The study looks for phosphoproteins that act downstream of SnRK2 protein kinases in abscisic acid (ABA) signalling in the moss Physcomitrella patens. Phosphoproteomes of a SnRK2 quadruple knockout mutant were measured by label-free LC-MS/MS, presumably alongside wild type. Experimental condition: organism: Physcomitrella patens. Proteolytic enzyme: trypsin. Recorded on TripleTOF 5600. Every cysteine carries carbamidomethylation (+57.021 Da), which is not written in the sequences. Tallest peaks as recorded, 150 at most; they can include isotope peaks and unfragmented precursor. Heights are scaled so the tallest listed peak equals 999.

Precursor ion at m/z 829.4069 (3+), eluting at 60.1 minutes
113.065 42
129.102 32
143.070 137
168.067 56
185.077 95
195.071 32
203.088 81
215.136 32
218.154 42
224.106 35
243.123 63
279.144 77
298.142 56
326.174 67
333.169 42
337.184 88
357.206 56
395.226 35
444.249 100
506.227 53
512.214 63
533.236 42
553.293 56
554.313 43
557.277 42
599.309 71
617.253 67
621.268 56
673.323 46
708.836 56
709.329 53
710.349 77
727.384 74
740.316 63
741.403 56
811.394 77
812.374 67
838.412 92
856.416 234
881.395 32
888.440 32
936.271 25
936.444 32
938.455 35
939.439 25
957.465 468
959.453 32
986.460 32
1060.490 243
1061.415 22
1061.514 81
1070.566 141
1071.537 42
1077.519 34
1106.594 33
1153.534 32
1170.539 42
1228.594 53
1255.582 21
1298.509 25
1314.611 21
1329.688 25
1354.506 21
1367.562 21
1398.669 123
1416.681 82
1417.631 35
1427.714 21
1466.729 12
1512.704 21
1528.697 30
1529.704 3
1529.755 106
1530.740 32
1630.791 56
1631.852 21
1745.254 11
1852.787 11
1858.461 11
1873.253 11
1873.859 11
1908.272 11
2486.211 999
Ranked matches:
#1 SKLDPAEFGDPTSAITEQH[+15.9949]IDAK (confidence 0.50)
Fragment assignments: 218.154: y2, 599.309: y5, 727.384: y6, 856.416: y7, 957.465: y8, 1070.566: y9, 1228.594: y11, 1329.688: y12, 444.249: b4, 888.440: b8, 1060.490: b10, 673.323: b13^2+, 1416.681: b14, 708.836: b14^2+, 1529.755: b15, 1630.791: b16, 1077.519: b20^2+, 1170.539: b22^2+, 129.102: y1-18, 710.349: y6-17, 838.412: y7-18, 939.439: y8-18, 1398.669: b14-18, 1512.704: b15-17, 2486.211: precursor, 298.142: internal-PAE, 326.174: internal-LDP, 512.214: internal-TEQH[+15.9949], 617.253: internal-PAEFGD